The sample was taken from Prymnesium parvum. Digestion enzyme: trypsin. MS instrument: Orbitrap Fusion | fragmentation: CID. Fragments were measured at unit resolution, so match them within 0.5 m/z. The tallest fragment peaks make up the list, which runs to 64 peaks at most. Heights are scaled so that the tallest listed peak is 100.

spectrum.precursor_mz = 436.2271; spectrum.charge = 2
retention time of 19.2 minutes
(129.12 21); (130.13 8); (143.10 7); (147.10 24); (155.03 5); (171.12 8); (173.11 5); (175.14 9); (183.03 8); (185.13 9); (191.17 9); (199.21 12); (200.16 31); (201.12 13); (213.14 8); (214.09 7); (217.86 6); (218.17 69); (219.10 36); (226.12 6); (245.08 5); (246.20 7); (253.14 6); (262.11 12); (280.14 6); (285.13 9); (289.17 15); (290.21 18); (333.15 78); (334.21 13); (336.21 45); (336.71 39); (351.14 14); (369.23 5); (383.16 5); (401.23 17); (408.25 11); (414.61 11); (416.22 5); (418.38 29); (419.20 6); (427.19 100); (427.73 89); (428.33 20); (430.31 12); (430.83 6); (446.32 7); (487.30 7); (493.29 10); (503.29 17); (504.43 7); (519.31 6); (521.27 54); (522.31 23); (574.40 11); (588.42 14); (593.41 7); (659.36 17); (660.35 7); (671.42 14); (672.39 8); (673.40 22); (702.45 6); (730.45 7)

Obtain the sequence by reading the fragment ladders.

The precursor ion at m/z 436.2271 carries charge 2+, so its neutral mass is 870.440 Da.

For the y series, read from the C-terminus and start from water plus a proton (19.018):
y1 147.10: +128.08 = K/Q
y2 262.11: +115.01 = D
y3 333.15: +71.04 = A
y4 446.32: +113.17 = L/I
y5 503.29: +56.97 = G
y6 574.40: +71.11 = A
y7 671.42: +97.02 = P
How far from the last y ion to MH+? 200.03 = tentatively A + E, or L/I + S, or T + V, order unknown

Here is the b series, read from the N-terminus and starting from a proton (1.007):
b2 201.12: +200.11 = tentatively A + E, or L/I + S, or T + V, order unknown
b4 369.23: +168.11 = tentatively A + P, order unknown

These steps get as far as <gap 200.11>PAGLAD(K/Q), leaving the gaps open. Leu and Ile weigh the same, so both are written L.

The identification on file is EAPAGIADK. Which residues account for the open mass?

Gap 200.11 -> EA (200.080)
Whole peptide: calculated 870.445 Da, measured 870.440.

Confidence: almost certain, 99%
Marked peaks: 427.19 p-H2O++, 333.15 y3+, 521.27 b6-H2O+, 336.21 y7++, 147.10 y1+, 522.31 b6-H2O+ isotope, 129.12 y1-H2O+, 503.29 y5+, 671.42 y7+, 351.14 b4-H2O+, 201.12 b2+, 262.11 y2+, 408.25 b5-H2O+, 574.40 y6+, 672.39 y7+ isotope, 183.03 b2-H2O+, 446.32 y4+, 504.43 y5+ isotope, 280.14 b3-H2O+, 173.11 a2+, 245.08 y2-NH3+, 369.23 b4+